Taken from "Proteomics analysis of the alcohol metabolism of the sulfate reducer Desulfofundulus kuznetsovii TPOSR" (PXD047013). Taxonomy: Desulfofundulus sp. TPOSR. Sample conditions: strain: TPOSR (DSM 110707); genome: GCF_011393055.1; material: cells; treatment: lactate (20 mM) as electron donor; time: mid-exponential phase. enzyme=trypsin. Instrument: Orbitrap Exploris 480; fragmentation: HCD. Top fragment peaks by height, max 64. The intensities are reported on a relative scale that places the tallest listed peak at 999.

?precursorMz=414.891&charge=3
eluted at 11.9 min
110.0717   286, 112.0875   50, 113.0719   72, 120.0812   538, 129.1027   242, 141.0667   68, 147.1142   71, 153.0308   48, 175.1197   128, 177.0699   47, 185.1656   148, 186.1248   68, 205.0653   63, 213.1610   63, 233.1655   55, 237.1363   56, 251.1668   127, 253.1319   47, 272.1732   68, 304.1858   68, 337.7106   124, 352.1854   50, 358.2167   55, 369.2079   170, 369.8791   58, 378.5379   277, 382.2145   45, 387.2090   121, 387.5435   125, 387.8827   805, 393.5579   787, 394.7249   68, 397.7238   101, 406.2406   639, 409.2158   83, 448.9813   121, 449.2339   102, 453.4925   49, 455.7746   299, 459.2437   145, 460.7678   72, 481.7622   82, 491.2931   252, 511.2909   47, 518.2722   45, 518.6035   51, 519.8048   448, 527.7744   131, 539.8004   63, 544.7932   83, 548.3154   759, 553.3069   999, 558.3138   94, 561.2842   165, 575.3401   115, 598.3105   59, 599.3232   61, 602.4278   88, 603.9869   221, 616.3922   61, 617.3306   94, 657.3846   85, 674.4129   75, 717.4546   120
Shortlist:
1. M[+15.9949]GGAVHVFRPR - 0.99
Modified residues: oxidation on M1; Elemental formula: C54H87N19O13S; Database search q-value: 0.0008; Neutral mass: 1241.651 Da; Specificity: one end was not made by the enzyme; Residues whose order the peaks leave open: F8-R9
Fragment annotation: imm(H) at 110.0717 | imm(R-NH3) at 112.0875 | imm(F) at 120.0812 | b2-CH4SO at 141.0667 | y1 at 175.1197 | a2 at 177.0699 | b2 at 205.0653 | y2 at 272.1732 | y5++ at 337.7106 | p-CH4SO+++ at 393.5579 | y6-NH3++ at 397.7238 | y6++ at 406.2406 | p-NH3+++ at 409.2158 | y7++ at 455.7746 | y8++ at 491.2931 | y9-NH3++ at 511.2909 | y9++ at 519.8048 | y10-NH3++ at 539.8004 | y10++ at 548.3154 | y4-NH3 at 558.3138 | y4 at 575.3401 | y5-NH3 at 657.3846 | y5 at 674.4129